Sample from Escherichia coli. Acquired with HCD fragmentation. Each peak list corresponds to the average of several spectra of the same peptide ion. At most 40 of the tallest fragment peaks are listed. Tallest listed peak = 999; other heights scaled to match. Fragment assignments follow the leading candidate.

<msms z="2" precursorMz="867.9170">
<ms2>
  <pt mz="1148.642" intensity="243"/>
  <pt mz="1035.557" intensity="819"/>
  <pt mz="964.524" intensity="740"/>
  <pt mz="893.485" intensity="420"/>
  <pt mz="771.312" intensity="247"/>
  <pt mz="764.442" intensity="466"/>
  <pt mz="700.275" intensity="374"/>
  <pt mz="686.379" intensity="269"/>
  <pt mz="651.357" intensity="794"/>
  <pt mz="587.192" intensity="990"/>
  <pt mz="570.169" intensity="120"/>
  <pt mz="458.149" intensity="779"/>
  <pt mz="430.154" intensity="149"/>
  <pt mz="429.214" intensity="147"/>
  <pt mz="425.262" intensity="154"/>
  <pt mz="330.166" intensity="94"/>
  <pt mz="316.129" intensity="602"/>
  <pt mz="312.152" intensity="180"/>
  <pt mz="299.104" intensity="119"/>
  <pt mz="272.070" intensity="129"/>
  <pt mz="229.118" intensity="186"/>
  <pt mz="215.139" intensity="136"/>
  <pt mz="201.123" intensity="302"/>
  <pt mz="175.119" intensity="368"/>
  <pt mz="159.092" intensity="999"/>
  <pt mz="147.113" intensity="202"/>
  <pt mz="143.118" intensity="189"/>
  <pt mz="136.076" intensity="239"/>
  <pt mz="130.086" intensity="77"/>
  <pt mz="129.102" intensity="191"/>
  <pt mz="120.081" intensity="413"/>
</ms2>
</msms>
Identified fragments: imm. W 159.092, y1 175.119, b2 272.070, internal WE 316.129, y3 425.262, internal WEL 429.214, a3 430.154, b3 458.149, b4-17 570.169, b4 587.192, y5 651.357, b5 700.275, y6 764.442, b6 771.312, y7 893.485, y8 964.524, y9 1035.557, y10 1148.642
Interpretation: C(+39.99)QWELAAELPEIHR, 99%
Modifications: cyclised carbamidomethylation on C1; Matched intensity: 77%; Bond coverage: 10 of 13; From protein: HTH-type transcriptional regulator MalT (malT, P06993); Protein's organism: Escherichia coli